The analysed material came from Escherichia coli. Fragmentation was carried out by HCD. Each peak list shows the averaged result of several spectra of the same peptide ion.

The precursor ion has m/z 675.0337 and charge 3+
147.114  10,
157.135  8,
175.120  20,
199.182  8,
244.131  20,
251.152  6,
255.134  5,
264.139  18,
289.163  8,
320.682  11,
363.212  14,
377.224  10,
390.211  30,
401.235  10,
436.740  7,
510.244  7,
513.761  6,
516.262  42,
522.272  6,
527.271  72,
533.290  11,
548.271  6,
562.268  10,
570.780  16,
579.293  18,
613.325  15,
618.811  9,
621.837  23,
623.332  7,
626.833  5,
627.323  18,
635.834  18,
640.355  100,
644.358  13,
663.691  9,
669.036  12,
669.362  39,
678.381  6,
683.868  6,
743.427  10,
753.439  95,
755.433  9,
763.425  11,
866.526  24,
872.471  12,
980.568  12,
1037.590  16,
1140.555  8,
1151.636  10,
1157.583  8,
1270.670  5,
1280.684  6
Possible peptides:
  RLMDKVENGNIILHTNR: firm, 99%
Molecular formula: C85H147N29O26S; Calculated mass: 2022.0793 Da; Share of listed intensity explained: 83%; Source protein: Thioredoxin reductase (trxB, P0A9P4); Protein positions: 190-206; Species: Escherichia coli
Fragment matches:
640.355,y5
753.439,y6
527.271,y4
516.262,b4
669.362,p-NH3+++
390.211,y3
866.526,y7
244.131,int. DK
175.120,y1
635.834,b11++
264.139,y4++
579.293,b10++
1037.590,y9
570.780,b10-NH3++
363.212,b6-H2O++
644.358,b5
872.471,b7
669.036,p-H2O+++
980.568,y8
320.682,y5++
1151.636,y10
743.427,b6
377.224,y6++
401.235,b3
1140.555,b10-NH3
289.163,y2
1157.583,b10
436.740,b7++
623.332,y5-NH3
510.244,y4-NH3
522.272,b9++
683.868,b12-NH3++
1280.684,y11
251.152,int. LH
513.761,b9-NH3++
255.134,y4-H2O++
1270.670,b11
626.833,b11-H2O++